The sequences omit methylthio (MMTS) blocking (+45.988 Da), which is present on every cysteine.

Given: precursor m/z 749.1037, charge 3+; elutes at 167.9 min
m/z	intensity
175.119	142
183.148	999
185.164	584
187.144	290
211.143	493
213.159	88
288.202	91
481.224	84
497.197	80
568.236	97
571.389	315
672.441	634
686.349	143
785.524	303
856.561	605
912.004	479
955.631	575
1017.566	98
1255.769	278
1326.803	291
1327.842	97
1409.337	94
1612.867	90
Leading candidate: LVPLPICHANSVVALTGLLIR, 99%
Modifications: only the fixed ones; Calculated monoisotopic mass: 2244.2850 Da; Cleavages seen: 12 of 20; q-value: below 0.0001; Protein match: Nucleoporin NDC1 (NDC1, P32500); Protein positions: 514-534; Species: Saccharomyces cerevisiae; Neutral mass: 2244.289 Da
Fragment annotation:
175.119	142	y1
183.148	999	internal-PL-CO
185.164	584	a2
187.144	290	?
211.143	493	internal-PL
213.159	88	b2
288.202	91	y2
481.224	84	?
497.197	80	internal-PICH
568.236	97	internal-PICHA
571.389	315	y5
672.441	634	y6
686.349	143	?
785.524	303	y7
856.561	605	y8
912.004	479	y17^2
955.631	575	y9
1017.566	98	?
1255.769	278	y12
1326.803	291	y13
1327.842	97	?
1409.337	94	?
1612.867	90	y15

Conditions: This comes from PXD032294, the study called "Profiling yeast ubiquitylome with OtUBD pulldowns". Source organism: Saccharomyces cerevisiae. Experimental condition: material: whole cell lysate, affinity pulldown eluate; medium: YPD; time: mid-exponential phase. Cleaved with trypsin. Mass spectrometer used: Q Exactive.